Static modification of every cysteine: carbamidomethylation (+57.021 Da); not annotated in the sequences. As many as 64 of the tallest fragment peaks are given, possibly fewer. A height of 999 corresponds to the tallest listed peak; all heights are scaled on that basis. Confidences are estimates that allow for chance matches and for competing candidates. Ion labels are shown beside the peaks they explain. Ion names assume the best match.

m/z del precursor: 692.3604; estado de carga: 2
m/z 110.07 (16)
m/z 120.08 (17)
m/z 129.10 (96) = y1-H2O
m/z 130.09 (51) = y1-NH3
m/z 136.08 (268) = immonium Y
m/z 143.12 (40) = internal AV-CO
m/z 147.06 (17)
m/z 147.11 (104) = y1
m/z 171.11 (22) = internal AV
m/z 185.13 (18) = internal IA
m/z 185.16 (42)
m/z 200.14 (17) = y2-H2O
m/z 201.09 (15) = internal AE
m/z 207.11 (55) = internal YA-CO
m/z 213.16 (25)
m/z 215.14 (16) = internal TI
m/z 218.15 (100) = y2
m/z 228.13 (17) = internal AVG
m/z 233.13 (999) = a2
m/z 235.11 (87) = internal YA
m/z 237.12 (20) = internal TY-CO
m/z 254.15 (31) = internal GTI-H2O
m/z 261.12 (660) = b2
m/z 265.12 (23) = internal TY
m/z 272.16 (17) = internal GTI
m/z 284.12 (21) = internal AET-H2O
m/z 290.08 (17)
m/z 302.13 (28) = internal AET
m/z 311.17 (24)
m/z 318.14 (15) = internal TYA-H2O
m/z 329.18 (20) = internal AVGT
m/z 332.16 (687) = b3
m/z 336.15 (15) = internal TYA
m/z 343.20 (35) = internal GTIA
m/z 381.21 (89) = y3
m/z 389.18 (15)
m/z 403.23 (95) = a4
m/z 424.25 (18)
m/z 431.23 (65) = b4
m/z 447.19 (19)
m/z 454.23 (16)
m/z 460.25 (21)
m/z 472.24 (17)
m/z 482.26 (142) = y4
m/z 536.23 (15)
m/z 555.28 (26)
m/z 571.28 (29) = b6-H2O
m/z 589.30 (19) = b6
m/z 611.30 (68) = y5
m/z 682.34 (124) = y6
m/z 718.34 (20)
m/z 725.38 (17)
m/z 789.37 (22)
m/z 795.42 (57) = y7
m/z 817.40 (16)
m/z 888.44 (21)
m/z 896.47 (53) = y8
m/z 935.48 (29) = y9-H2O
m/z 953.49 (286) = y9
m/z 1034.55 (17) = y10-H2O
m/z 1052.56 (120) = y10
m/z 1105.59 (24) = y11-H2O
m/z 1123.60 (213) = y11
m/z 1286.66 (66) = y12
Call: PYAVGTIAETYAK 0.99
Modifications: none | Elemental formula: C64H98N14O20 | Monoisotopic mass: 1382.7082 Da | Backbone bonds with an ion: 12 of 12 | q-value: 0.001 | Protein: CobW/HypB/UreG nucleotide-binding domain-containing protein (COPRO5265_1089, B5Y9F3) | Position in protein: 350-362 | Species: Coprothermobacter proteolyticus | Observed mass: 1382.706 Da | Order not fixed by the main ion series: none

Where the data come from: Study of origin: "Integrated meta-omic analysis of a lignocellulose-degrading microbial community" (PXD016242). Sample conditions: organism: SEM1b microbial consortium (Ruminiclostridium thermocellum, Coprothermobacter proteolyticus, Methanothermobacter thermautotrophicus and others); material: cells from culture; medium: spruce cellulose medium; time: 18 h. Digestion: trypsin. Instrument and fragmentation method: Q Exactive, HCD.